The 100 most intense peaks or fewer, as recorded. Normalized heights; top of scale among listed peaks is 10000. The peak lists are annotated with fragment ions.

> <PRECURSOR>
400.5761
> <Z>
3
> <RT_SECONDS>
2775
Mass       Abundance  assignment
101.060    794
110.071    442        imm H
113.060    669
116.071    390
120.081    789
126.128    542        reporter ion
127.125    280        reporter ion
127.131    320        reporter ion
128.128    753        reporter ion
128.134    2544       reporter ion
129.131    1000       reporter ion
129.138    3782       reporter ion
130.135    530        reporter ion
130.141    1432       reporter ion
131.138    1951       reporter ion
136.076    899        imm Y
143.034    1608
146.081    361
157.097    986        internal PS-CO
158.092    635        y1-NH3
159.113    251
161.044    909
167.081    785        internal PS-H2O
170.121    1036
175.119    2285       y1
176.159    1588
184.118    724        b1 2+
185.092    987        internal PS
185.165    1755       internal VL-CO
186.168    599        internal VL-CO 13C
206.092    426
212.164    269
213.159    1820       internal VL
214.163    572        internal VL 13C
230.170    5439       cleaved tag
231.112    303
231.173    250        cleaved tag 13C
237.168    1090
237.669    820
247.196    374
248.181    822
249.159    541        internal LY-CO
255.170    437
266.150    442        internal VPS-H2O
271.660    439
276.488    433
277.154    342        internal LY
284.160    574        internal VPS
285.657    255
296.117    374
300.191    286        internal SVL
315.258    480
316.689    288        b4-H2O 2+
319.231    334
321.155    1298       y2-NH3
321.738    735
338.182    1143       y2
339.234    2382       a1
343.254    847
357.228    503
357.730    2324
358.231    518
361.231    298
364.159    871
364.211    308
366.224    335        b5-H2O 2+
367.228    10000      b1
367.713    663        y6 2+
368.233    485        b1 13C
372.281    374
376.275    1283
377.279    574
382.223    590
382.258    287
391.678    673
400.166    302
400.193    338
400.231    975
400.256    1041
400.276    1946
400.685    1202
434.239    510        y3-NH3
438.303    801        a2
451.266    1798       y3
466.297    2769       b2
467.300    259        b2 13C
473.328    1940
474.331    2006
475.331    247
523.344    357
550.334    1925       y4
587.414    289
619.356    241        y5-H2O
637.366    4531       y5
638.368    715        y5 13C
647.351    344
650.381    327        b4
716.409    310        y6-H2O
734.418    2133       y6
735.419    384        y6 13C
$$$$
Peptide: (tmt)-HVPSVLYR (confident)
Modifications: a TMT 6/10/11-plex tag on the N-terminus
Calculated monoisotopic mass: 1198.7025 Da
Explained intensity: 65%
Backbone bonds with an ion: 7 of 7
Order not shown by the fragments: none

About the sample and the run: The analysed material came from Plasmodium falciparum. Schizont-stage infected erythrocytes purified, lysed; streptavidin pull-down of biotinylated proteins, on-bead trypsin digestion, TMT6plex labelling and pooling; nanoLC C18 (HSS T3), Q Exactive Plus, positive DDA. Sample details: material: schizont-infected erythrocytes; genotype: PfAIP-2xFKBP-GFP with mCherry-FRB-BirA* ligase; extract: streptavidin enrichment of biotinylated proteins; method: TMT labelling, nanoLC-MS/MS Q Exactive Plus, positive DDA; mixed samples: rapalog-treated and untreated. Protein digestion was performed with trypsin.